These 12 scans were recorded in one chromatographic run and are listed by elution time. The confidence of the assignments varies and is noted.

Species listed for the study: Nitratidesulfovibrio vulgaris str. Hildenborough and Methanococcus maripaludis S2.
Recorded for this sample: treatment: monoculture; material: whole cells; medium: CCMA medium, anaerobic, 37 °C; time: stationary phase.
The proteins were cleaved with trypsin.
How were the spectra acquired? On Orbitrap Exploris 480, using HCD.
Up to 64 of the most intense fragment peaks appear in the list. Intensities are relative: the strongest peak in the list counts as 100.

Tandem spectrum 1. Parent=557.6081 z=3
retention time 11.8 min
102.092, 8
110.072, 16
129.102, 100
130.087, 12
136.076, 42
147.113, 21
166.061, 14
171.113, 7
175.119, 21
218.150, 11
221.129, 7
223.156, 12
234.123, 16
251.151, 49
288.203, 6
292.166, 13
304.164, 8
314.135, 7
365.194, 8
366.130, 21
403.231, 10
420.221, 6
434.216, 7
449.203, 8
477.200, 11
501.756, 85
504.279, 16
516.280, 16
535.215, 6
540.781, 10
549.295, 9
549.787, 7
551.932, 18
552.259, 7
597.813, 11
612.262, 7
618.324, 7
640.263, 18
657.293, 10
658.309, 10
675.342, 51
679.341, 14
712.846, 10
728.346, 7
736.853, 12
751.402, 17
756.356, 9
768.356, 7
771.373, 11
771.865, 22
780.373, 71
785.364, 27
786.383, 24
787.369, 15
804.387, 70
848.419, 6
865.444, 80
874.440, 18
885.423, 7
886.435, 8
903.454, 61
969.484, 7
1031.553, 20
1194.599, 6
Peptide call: unknown

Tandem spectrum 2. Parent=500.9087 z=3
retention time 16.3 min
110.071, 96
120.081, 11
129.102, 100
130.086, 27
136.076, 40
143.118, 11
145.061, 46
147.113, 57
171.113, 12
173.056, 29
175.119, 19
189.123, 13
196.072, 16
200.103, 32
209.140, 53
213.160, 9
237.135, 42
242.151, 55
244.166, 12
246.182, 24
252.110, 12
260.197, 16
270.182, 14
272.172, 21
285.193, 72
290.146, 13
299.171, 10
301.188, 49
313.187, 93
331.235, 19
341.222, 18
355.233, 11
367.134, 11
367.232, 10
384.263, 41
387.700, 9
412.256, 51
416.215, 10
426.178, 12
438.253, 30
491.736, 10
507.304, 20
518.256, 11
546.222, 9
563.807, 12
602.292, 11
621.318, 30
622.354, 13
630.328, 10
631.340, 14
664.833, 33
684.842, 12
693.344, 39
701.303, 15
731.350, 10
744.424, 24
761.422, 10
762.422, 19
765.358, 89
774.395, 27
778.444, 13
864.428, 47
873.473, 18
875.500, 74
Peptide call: N(deam)GSDNHPGVNYVVK 99%
Precursor mass error: +2.5 ppm; Bond coverage: 9 of 13; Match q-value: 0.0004; Source protein: DNA-directed RNA polymerase subunit Rpo1N (rpoA1, Q6LXI8); Residues: 370-383
Annotation: H immonium = 110.071 | y1-H2O = 129.102 | y1-NH3 = 130.086 | Y immonium = 136.076 | a2 = 145.061 | y1 = 147.113 | b2 = 173.056 | y2 = 246.182 | int(DNH) = 367.134 | y8++ = 438.253 | y10++ = 563.807 | y11++ = 621.318 | y5 = 622.354 | int(PGVNYV) = 630.328 | y12++ = 664.833 | y13++ = 693.344 | y7-NH3 = 761.422 | y7 = 778.444 | y8 = 875.500

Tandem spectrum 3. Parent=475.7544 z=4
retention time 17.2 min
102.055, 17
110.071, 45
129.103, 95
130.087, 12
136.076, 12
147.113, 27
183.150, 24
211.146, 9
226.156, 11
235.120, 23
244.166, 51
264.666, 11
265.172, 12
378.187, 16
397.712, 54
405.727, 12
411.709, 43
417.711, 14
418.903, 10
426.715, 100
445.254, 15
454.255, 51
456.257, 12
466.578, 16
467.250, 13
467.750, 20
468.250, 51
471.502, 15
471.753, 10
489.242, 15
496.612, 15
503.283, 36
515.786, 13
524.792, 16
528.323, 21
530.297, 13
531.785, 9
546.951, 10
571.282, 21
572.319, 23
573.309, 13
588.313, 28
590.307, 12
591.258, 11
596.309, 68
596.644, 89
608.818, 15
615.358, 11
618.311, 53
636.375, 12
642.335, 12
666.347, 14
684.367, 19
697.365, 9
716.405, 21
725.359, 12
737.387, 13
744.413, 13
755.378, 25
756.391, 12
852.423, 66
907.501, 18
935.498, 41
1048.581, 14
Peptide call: IGRIEDAT(-h2o)PIPHDGTTPK 80% or something else 20%
Annotation: E immonium = 102.055 | H immonium = 110.071 | y1-H2O = 129.103 | y1-NH3 = 130.087 | y1 = 147.113 | int(PI-CO) = 183.150 | int(PI) = 211.146 | y2-H2O = 226.156 | int(PH) = 235.120 | y2 = 244.166 | y7++ = 378.187 | y8-H2O++ = 417.711 | y8++ = 426.715 | int(PIPH) = 445.254 | int(GRIE) = 456.257 | b13+++ = 466.578 | b9++ = 468.250 | prec-NH3++++ = 471.502 | prec-NH3++++ isotope = 471.753 | y5 = 503.283 | b10-H2O++ = 515.786 | b10++ = 524.792 | y10++ = 531.785 | y17+++ = 596.309 | y17+++ isotope = 596.644 | y12++ = 608.818 | y6 = 618.311 | b6 = 684.367 | b7-H2O = 737.387 | y7 = 755.378 | y8 = 852.423 | a9 = 907.501 | b9 = 935.498 | b10 = 1048.581

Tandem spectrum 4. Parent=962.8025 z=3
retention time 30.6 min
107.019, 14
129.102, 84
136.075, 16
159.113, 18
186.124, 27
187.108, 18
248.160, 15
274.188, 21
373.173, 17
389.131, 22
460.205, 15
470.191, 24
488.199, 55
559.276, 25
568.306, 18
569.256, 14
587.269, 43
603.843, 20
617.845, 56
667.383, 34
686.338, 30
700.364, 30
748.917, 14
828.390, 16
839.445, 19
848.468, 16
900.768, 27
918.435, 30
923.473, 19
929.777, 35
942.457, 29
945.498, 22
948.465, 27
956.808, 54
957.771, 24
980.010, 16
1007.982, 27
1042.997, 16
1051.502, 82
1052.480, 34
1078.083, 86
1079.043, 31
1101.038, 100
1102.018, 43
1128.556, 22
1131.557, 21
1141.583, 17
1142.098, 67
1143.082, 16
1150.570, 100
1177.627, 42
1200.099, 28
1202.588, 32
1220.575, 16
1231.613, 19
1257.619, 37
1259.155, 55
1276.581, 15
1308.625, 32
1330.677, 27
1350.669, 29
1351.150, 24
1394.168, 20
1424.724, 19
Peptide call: VSGEDVVVSGANKEFVGQTAANIEQATK plus a potassium ion in place of a proton (+37.956 Da), site not determined 40% or something else 60%
Annotation: y1-H2O = 129.102 | a2 = 159.113 | b2 = 187.108 | y2 = 248.160 | b4 = 373.173 | int(SGED) = 389.131 | a5 = 460.205 | b5-H2O = 470.191 | b5 = 488.199 | y5-NH3 = 559.276 | b6-H2O = 569.256 | b6 = 587.269 | b7 = 686.338 | b16++ = 828.390 | y26+++ = 900.768 | y27+++ = 929.777 | y9 = 945.498 | prec-H2O+++ = 956.808 | y19++ = 1007.982 | y20-NH3++ = 1042.997 | y20++ = 1051.502 | y21++ = 1101.038 | y22++ = 1150.570 | y23++ = 1200.099 | b24++ = 1220.575 | y24++ = 1257.619 | y27++ = 1394.168

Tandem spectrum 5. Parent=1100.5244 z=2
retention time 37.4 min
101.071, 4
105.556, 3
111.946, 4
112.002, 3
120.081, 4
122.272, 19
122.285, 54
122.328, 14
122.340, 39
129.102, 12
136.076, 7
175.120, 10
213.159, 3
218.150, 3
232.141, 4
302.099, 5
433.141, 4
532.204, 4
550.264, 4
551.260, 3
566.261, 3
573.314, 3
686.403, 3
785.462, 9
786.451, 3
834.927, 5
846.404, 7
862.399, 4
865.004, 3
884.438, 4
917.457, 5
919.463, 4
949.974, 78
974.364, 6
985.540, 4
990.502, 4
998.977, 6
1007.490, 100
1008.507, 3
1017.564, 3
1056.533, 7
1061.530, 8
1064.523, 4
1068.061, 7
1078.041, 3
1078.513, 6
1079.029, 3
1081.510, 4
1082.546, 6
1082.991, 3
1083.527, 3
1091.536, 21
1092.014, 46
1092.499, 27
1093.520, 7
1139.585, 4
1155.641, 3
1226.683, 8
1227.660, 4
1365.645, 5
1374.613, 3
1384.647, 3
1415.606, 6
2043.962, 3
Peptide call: ADDMVYQEAVAAEVIQVNGR, carrying a sodium ion in place of a proton (+21.982 Da) at an undetermined site 90%
Source protein: Small ribosomal subunit protein eS28 (rps28e, Q6LZI8); Residues: 2-21
Annotation: Q immonium = 101.071 | Y immonium = 136.076 | y1 = 175.120 | int(VI) = 213.159 | y2 = 232.141 | b3 = 302.099 | b4 = 433.141 | b5 = 532.204 | y5 = 573.314 | y6 = 686.403 | y7 = 785.462 | y15++ = 834.927 | y16++ = 884.438 | y17++ = 949.974 | b8 = 974.364 | y9 = 985.540 | y18-NH3++ = 998.977 | y18++ = 1007.490 | prec-NH3++ = 1092.014 | y11 = 1155.641 | y12 = 1226.683

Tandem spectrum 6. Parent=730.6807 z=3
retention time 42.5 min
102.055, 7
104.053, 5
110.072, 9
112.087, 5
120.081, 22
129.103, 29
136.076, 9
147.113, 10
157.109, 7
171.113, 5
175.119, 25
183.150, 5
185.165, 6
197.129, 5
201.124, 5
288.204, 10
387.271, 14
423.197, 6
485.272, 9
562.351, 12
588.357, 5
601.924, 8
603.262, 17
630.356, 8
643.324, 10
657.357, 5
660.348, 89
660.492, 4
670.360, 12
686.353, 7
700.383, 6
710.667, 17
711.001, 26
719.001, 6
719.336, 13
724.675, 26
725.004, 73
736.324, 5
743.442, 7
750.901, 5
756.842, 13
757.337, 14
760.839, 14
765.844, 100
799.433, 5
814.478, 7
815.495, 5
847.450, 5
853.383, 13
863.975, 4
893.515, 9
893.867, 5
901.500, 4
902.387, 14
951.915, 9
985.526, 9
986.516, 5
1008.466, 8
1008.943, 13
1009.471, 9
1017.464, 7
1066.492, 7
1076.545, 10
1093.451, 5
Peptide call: no reliable match

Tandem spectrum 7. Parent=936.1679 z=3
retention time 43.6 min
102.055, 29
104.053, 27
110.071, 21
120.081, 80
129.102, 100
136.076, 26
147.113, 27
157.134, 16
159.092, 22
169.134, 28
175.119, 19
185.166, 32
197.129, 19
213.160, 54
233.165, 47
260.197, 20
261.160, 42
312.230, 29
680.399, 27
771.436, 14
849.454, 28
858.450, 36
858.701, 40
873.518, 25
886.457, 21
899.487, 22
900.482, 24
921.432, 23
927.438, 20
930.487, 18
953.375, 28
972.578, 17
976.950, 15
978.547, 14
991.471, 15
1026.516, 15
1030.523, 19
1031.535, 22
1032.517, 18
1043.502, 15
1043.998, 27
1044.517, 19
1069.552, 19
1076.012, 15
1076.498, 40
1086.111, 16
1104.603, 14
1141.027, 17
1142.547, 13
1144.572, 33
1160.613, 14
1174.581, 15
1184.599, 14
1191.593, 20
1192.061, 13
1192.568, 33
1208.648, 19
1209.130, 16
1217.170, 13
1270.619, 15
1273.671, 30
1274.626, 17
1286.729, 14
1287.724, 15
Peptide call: FLMDESKDVNINIGEKVSVLNAEIK isolated at M+1 45% or FLMDESKDVNIN(deam)IGEKVSVLNAEIK 15% or FLMDESKDVN(deam)INIGEKVSVLNAEIK 15% or something else 25%
Annotation (top candidate): E immonium = 102.055 | M immonium = 104.053 | F immonium = 120.081 | y1-H2O = 129.102 | y1 = 147.113 | a2 = 233.165 | y2 = 260.197 | b2 = 261.160 | y8 = 873.518 | y9 = 972.578 | b22++ = 1209.130 | b11-H2O = 1274.626 | y12 = 1286.729 | y12 isotope = 1287.724

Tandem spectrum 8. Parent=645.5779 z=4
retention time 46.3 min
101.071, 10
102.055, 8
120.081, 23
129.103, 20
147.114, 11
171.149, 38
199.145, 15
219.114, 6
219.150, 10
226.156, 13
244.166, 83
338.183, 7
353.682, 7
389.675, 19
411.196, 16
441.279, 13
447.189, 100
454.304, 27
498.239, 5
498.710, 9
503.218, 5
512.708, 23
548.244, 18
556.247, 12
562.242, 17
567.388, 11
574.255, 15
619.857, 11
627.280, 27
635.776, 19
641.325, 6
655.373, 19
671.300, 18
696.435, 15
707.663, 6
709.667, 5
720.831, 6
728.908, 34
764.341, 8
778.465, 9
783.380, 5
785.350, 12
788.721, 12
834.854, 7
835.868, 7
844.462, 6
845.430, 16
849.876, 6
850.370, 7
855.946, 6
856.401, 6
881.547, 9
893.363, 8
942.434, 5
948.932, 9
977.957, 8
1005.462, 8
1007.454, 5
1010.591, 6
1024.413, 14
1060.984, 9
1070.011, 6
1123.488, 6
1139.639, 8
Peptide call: VVQNAIDDMVFAVEEGKEIPLPK + a potassium ion in place of a proton (+37.956 Da) (site open) 90%
Source protein: F420-dependent methylenetetrahydromethanopterin dehydrogenase (mtd, Q6M099); Residues: 152-174
Annotation: Q immonium = 101.071 | E immonium = 102.055 | F immonium = 120.081 | y1-H2O = 129.103 | y1 = 147.114 | a2 = 171.149 | b2 = 199.145 | int(FA) = 219.114 | y2-H2O = 226.156 | y2 = 244.166 | y8++ = 441.279 | y4 = 454.304 | y5 = 567.388 | y11++ = 619.857 | prec-NH3++++ = 641.325 | y12++ = 655.373 | y6 = 696.435 | y13++ = 728.908 | y8 = 881.547 | b17++ = 942.434 | y17++ = 977.957 | y9 = 1010.591 | b9 = 1024.413 | b10 = 1123.488 | y10 = 1139.639

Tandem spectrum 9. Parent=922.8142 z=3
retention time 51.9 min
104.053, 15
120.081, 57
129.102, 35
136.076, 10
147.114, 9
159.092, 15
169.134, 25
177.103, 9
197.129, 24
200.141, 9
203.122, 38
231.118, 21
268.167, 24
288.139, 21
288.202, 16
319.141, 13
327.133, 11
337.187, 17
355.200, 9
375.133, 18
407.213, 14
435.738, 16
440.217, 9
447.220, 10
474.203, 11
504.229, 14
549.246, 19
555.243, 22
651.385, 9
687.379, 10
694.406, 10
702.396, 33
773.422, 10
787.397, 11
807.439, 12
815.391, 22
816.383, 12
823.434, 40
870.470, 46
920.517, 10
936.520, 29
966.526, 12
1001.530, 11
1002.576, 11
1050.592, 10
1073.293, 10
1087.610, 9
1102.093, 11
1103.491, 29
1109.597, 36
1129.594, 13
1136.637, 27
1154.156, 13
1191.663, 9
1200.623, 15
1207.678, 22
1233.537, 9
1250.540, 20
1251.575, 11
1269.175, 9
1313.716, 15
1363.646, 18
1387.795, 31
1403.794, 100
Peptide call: no confident match

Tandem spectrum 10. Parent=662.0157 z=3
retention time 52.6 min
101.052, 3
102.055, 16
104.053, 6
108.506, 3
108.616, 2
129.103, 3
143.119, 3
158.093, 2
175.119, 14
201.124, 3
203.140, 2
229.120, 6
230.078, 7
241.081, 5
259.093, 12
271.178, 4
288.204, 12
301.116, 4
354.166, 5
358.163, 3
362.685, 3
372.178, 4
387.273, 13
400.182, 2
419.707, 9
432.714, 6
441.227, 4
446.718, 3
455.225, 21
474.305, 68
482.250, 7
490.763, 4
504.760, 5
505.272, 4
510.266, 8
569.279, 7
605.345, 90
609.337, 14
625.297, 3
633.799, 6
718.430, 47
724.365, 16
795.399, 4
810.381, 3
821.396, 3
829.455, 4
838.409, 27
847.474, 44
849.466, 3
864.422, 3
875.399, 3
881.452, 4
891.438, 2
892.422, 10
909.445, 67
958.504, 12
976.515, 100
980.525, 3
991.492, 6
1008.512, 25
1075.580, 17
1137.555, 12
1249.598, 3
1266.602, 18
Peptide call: NKN(-nh3)GLVDNAVEELMSVLR 35% or N(-nh3)KNGLVDNAVEELMSVLR 35% or something else 30%
The site of the modification is ambiguous.
Annotation (top candidate): E immonium = 102.055 | M immonium = 104.053 | y1-NH3 = 158.093 | y1 = 175.119 | int(VE-CO) = 201.124 | int(VE) = 229.120 | int(DN) = 230.078 | int(EE-H2O) = 241.081 | int(EE) = 259.093 | y2-NH3 = 271.178 | y2 = 288.204 | int(DNA) = 301.116 | int(EEL-H2O) = 354.166 | int(VEE) = 358.163 | b7++ = 362.685 | int(EEL) = 372.178 | y3 = 387.273 | int(VDNA) = 400.182 | b8++ = 419.707 | b9++ = 455.225 | y4 = 474.305 | b10++ = 504.760 | b5 = 510.266 | b11++ = 569.279 | y5 = 605.345 | b6 = 609.337 | b12++ = 633.799 | y6 = 718.430 | b7 = 724.365 | y7-H2O = 829.455 | b8 = 838.409 | y7 = 847.474 | a9 = 881.452 | b9-H2O = 891.438 | b9-NH3 = 892.422 | b9 = 909.445 | y8-H2O = 958.504 | y8 = 976.515 | b10-NH3 = 991.492 | b10 = 1008.512 | y9 = 1075.580 | b11 = 1137.555 | b12 = 1266.602

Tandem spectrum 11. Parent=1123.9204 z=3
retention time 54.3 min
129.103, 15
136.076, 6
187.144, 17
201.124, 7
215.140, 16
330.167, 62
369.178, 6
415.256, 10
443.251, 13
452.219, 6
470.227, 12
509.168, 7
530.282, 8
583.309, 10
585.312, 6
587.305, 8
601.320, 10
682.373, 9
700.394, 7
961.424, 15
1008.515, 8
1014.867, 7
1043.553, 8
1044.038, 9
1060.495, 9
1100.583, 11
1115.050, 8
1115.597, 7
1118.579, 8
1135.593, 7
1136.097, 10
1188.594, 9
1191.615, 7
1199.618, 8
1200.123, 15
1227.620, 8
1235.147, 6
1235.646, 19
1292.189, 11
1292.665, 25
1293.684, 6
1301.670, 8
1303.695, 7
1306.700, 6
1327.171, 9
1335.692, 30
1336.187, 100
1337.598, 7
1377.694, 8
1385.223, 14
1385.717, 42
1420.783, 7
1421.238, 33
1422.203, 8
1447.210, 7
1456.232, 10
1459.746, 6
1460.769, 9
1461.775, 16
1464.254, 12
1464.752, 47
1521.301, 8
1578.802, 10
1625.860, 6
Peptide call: TLDISAVSNAQAIADEVEKILKVSEDDDT(-h2o)AVK 10% or TLDISAVSNAQAIADEVEKILKVS(-h2o)EDDDTAVK 10% or TLDISAVSNAQAIADEVEKILKVSED(-h2o)DDTAVK 5% or TLDISAVSNAQAIADEVEKILKVSEDD(-h2o)DTAVK 5% or something else 70%
The site of the modification is ambiguous.
Annotation (top candidate): y1-H2O = 129.103 | a2 = 187.144 | b2 = 215.140 | b3 = 330.167 | int(DT(-h2o)AV) = 369.178 | a4 = 415.256 | b4 = 443.251 | b5 = 530.282 | b6-H2O = 583.309 | b6 = 601.320 | b7-H2O = 682.373 | b7 = 700.394 | y9 = 961.424 | y19++ = 1043.553 | y10 = 1060.495 | b11 = 1100.583 | y21++ = 1135.593 | y21++ isotope = 1136.097 | y11 = 1188.594 | y22++ = 1199.618 | y22++ isotope = 1200.123 | y23++ = 1235.147 | y24++ = 1292.189 | y12 = 1301.670 | y25-NH3++ = 1327.171 | y25++ = 1335.692 | y26++ = 1385.223 | y26++ isotope = 1385.717 | y28++ = 1464.254 | y31-H2O++ = 1625.860

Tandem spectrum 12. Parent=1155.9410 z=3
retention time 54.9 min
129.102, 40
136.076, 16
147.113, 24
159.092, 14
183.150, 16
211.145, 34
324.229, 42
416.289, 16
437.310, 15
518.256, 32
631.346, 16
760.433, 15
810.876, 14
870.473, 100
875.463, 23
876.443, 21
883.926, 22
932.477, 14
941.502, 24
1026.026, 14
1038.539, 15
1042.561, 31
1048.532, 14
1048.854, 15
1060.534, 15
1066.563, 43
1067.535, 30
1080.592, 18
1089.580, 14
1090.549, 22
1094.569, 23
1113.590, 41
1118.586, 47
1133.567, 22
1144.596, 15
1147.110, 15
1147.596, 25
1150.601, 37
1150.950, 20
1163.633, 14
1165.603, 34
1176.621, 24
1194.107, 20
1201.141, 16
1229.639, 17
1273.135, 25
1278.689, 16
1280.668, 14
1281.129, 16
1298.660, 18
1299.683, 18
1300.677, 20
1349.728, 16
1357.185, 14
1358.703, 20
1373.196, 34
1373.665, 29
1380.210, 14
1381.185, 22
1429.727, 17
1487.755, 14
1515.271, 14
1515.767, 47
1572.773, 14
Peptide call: IPLLGQEMVVVKLDTDDDLAIVGTEAYEGVIK with a sodium ion in place of a proton (+21.982 Da) (unlocalised) 40% or something else 60%
Annotation: y1-H2O = 129.102 | Y immonium = 136.076 | y1 = 147.113 | a2 = 183.150 | b2 = 211.145 | b3 = 324.229 | y4 = 416.289 | b4 = 437.310 | y12-NH3++ = 631.346 | y10-H2O = 1048.532 | b10 = 1080.592 | b20++ = 1094.569 | y11-H2O = 1147.596 | y11 = 1165.603 | y12 = 1278.689 | y13 = 1349.728 | y28++ = 1515.271 | y28++ isotope = 1515.767